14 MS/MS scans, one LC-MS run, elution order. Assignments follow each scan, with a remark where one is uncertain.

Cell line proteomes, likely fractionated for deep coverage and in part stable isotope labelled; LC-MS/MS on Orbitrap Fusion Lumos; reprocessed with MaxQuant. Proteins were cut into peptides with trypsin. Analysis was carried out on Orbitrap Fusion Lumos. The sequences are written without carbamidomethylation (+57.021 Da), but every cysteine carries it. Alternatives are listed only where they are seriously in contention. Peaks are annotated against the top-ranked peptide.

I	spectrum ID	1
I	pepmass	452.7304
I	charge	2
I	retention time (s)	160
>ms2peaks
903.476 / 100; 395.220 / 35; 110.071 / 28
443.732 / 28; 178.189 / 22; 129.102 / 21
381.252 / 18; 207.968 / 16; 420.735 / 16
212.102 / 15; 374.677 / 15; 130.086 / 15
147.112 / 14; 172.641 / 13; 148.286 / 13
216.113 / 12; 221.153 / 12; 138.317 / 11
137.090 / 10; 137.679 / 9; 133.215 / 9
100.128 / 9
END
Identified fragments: nothing assigned
Candidate: unknown

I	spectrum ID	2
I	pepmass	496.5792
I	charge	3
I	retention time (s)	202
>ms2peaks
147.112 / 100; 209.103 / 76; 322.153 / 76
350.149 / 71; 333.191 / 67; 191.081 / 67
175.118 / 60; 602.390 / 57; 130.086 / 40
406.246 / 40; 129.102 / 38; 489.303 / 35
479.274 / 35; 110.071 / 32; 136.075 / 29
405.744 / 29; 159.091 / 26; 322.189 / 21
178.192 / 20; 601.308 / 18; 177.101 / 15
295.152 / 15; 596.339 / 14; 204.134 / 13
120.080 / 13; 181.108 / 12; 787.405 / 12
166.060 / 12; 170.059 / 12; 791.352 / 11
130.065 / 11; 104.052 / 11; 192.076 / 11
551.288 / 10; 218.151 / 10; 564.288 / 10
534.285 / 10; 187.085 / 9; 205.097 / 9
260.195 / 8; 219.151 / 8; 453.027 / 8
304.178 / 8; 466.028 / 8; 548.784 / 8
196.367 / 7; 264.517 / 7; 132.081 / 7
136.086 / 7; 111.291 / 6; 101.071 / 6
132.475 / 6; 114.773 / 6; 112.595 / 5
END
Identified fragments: nothing assigned
Candidate: unknown

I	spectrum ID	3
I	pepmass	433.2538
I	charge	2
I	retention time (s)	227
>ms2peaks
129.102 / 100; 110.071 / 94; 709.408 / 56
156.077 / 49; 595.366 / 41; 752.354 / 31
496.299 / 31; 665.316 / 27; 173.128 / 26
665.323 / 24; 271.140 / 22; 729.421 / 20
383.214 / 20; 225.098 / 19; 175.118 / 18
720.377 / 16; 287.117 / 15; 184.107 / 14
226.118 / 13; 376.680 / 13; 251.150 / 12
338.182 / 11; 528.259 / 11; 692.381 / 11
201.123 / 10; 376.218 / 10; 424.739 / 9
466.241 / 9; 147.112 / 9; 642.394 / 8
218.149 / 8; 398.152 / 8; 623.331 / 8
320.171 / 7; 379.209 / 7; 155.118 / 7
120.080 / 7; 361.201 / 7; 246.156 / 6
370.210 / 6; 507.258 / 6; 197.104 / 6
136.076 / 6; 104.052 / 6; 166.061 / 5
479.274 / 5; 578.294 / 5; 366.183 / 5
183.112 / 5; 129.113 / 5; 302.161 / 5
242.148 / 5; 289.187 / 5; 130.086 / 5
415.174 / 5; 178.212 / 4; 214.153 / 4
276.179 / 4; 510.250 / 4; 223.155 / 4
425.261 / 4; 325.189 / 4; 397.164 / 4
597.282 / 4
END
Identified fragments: nothing assigned
Candidate: unassigned

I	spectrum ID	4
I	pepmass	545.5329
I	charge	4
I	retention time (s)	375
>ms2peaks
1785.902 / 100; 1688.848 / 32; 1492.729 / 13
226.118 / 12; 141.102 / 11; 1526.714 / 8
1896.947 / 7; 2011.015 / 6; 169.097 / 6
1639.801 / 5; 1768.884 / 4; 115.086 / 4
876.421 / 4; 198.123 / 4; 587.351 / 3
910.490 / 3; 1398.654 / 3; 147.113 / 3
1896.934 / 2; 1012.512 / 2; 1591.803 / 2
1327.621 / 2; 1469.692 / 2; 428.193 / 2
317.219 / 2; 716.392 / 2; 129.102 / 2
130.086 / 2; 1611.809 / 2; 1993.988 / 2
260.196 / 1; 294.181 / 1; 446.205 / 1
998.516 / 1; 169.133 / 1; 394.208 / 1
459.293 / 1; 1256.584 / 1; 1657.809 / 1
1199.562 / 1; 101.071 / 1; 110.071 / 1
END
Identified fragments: nothing assigned
Candidate: no confident match

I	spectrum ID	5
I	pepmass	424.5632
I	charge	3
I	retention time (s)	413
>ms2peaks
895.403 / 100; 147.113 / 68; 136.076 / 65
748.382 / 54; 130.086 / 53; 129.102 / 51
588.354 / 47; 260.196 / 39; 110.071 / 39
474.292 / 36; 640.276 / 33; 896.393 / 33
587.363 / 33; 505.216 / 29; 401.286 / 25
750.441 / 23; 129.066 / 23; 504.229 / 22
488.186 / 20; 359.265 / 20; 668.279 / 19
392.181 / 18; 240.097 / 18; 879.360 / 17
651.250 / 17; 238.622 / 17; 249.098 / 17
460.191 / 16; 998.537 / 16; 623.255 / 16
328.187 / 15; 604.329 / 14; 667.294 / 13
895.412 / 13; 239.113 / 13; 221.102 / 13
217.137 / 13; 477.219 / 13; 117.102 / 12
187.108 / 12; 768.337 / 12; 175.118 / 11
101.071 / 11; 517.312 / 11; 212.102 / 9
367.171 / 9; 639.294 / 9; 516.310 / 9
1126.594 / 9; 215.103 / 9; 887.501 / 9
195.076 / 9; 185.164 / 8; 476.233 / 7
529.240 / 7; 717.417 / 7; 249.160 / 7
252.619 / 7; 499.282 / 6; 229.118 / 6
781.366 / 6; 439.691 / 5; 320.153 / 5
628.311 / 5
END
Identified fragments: nothing assigned
Candidate: no peptide assigned

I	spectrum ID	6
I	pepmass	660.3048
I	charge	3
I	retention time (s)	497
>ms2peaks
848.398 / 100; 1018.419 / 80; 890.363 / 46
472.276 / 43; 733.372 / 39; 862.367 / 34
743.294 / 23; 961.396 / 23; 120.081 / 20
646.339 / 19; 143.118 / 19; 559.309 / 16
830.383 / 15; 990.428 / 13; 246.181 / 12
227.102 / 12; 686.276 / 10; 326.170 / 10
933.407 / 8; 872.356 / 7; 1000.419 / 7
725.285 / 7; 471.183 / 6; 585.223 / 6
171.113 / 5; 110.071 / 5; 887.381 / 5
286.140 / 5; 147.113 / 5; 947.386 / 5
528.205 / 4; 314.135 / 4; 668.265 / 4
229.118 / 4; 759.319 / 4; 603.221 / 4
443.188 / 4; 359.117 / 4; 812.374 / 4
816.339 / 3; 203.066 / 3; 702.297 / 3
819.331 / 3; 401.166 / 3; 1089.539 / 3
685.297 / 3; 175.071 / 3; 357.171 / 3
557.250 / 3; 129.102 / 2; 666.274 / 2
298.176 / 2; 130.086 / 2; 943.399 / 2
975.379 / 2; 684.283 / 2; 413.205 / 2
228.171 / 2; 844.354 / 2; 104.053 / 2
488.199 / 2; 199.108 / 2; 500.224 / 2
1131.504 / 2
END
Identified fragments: nothing assigned
Candidate: unknown

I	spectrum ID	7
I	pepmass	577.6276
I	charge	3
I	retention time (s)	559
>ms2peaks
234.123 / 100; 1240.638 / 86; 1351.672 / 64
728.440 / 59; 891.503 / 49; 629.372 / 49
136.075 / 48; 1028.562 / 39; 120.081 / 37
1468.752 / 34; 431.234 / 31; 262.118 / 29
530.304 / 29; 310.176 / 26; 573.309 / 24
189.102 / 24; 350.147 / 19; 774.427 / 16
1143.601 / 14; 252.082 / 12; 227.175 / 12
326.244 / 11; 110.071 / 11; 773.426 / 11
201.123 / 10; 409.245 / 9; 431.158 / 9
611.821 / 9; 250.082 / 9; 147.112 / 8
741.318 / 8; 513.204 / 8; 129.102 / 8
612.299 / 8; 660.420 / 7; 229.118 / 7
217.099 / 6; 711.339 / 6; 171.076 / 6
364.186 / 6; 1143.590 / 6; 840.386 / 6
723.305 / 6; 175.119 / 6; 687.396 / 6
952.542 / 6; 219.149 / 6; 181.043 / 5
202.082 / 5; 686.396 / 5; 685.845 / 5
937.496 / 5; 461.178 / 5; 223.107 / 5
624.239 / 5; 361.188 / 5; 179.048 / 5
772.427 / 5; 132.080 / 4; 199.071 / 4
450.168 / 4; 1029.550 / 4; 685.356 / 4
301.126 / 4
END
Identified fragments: nothing assigned
Candidate: not identified

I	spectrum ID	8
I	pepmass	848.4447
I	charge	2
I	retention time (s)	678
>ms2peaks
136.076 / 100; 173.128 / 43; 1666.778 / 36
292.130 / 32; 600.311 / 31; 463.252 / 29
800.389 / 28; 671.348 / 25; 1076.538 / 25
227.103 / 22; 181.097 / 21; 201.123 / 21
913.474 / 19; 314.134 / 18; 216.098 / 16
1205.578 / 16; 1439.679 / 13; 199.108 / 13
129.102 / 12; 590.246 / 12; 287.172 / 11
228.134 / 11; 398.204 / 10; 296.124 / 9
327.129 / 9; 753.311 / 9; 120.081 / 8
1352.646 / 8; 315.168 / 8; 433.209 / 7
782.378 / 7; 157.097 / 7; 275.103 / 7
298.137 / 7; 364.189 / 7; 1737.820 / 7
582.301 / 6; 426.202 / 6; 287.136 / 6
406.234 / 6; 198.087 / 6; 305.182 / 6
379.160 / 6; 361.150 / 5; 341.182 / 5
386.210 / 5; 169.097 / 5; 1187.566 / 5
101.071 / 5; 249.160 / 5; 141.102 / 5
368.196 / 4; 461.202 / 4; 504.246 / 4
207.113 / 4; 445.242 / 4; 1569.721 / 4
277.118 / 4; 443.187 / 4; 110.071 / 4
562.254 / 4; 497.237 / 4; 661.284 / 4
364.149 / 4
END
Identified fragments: nothing assigned
Candidate: not identified

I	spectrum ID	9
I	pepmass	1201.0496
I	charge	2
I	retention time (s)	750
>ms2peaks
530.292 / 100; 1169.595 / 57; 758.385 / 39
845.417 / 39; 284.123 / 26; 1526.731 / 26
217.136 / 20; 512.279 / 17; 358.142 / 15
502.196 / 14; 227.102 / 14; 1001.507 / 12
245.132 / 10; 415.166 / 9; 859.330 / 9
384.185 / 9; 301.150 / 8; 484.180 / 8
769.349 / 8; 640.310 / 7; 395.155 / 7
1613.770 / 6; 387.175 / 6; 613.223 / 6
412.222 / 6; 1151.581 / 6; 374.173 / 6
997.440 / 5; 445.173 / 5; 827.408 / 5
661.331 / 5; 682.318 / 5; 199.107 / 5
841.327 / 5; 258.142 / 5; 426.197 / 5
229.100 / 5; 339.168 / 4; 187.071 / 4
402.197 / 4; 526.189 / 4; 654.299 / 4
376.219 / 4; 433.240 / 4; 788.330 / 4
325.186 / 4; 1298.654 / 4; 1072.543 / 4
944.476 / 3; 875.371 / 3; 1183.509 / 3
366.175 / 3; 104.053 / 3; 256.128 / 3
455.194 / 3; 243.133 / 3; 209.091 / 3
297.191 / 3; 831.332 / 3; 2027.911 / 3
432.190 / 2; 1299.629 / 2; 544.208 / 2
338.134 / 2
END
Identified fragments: nothing assigned
Candidate: no peptide assigned

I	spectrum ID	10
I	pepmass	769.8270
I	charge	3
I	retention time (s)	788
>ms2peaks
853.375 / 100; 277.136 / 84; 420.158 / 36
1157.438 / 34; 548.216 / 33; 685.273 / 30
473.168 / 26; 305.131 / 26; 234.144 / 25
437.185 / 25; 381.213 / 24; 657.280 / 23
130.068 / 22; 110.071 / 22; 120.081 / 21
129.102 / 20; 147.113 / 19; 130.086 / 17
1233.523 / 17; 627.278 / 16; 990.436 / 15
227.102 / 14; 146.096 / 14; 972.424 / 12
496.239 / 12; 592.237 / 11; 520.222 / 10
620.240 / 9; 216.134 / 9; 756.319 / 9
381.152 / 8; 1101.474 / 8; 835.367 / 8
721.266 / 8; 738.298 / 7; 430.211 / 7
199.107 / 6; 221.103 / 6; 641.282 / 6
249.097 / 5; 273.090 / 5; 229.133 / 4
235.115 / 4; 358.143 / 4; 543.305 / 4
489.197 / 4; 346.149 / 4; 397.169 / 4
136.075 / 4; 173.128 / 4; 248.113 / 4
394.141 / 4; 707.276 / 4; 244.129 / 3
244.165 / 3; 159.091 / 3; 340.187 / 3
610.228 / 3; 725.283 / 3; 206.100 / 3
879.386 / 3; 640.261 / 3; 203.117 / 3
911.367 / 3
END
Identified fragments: nothing assigned
Candidate: unidentified

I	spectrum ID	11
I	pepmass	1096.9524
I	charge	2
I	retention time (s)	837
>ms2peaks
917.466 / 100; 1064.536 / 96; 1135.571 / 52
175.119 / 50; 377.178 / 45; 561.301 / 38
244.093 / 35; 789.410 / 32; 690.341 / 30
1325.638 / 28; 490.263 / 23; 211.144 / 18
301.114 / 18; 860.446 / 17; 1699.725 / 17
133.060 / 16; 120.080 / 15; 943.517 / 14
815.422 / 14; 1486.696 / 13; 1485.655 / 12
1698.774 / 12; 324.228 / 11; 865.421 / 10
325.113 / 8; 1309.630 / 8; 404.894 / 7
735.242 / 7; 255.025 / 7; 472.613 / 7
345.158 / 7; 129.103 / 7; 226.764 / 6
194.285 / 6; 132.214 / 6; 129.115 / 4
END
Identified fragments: nothing assigned
Candidate: no peptide assigned

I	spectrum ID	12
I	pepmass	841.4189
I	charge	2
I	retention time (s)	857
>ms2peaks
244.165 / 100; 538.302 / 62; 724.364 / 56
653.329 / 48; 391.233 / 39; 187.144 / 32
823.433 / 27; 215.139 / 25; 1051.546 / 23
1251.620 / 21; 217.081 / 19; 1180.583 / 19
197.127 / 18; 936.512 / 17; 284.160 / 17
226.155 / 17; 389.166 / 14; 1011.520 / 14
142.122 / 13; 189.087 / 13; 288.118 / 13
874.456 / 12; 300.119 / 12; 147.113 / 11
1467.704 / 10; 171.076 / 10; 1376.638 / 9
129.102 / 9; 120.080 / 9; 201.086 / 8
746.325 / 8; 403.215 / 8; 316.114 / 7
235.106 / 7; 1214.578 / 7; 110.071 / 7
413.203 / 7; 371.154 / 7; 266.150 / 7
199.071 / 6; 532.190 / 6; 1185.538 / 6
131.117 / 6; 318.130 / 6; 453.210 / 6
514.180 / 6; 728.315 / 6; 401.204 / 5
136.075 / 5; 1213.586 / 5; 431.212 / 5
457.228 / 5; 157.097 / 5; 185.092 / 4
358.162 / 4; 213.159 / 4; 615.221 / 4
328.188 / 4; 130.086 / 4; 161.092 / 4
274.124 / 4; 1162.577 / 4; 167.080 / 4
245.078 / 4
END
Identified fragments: nothing assigned
Candidate: no peptide assigned

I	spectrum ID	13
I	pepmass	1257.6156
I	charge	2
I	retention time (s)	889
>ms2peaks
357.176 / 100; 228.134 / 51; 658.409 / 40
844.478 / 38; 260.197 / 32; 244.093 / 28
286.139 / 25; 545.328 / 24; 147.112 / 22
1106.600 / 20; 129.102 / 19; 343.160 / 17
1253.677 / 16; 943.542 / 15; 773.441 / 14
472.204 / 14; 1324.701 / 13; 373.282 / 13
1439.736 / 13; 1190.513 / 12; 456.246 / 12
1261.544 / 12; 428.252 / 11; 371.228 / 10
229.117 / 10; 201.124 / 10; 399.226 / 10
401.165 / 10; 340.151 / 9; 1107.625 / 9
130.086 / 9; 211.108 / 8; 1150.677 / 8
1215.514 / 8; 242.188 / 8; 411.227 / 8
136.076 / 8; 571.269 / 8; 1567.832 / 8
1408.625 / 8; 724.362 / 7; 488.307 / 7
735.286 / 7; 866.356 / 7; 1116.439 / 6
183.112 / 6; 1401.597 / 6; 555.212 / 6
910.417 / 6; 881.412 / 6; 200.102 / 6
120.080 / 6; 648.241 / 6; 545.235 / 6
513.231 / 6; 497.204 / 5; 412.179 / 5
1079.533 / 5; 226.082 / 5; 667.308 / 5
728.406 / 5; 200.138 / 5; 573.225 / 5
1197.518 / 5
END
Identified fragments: 147.112 is y1, 260.197 is y2, 373.282 is y3, 488.307 is y4, 545.328 is y5, 658.409 is y6, 773.441 is y7, 844.478 is y8, 943.542 is y9, 1106.600 is y10, 1253.677 is y11, 1324.701 is y12, 1439.736 is y13, 1567.832 is y14, 1079.533 is y20^2, 228.134 is b2, 357.176 is b3, 456.246 is b4, 1190.513 is b11, 1261.544 is b12, 1408.625 is b13, 129.102 is y1-18, 130.086 is y1-17, 242.188 is y2-18, 211.108 is b2-17, 340.151 is b3-17, 200.138 is a2, 428.252 is a4, 201.124 is int EV-28, 226.082 is int NE-18, 229.117 is int EV, 244.093 is int NE, 286.139 is int VAD, 343.160 is int NEV, 399.226 is int VADL, 401.165 is int DLGD, 497.204 is int DAFY, 120.080 is Imm-F, 136.076 is Imm-Y
Candidate: INEVSSSDDKDAFYVADLGDILK
Certainty: 99%

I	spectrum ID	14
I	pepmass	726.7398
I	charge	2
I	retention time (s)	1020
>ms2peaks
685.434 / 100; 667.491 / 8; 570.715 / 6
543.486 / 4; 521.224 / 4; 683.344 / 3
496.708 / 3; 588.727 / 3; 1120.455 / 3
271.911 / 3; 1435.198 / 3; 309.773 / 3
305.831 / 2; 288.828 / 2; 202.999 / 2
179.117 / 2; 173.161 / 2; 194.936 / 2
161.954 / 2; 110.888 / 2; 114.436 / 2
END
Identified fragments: nothing assigned
Candidate: none found